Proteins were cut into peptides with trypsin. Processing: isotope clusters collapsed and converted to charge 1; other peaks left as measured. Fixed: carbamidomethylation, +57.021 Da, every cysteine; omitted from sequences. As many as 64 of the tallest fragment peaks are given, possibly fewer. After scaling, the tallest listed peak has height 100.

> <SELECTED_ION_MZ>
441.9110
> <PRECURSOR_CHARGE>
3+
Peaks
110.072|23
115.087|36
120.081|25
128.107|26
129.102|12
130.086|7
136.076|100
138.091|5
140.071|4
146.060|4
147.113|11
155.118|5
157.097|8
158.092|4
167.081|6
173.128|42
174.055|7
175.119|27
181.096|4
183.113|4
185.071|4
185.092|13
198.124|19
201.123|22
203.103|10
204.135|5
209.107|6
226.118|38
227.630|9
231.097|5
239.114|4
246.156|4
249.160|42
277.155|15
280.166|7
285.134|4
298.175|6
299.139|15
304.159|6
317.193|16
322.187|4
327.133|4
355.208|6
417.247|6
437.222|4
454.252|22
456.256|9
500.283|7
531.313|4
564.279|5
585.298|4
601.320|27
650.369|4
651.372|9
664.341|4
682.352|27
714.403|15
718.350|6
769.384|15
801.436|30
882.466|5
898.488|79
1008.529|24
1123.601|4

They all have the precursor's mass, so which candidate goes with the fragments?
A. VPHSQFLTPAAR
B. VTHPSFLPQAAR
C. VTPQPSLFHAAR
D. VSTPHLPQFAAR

Answer: C

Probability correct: 99%
Ions assigned:
110.072: immonium H
120.081: immonium F
157.097: internal PS-CO
158.092: y1-NH3
167.081: internal PS-H2O
173.128: a2
175.119: y1
183.113: b2-H2O
185.092: internal PS
198.124: internal PQ-CO
201.123: b2
226.118: internal PQ
227.630: y4^2+
246.156: y2
280.166: b3-H2O
285.134: internal FH
298.175: b3
317.193: y3
437.222: y4-NH3
454.252: y4
601.320: y5
714.403: y6
801.436: y7
898.488: y8
1008.529: y9-H2O
1123.601: y10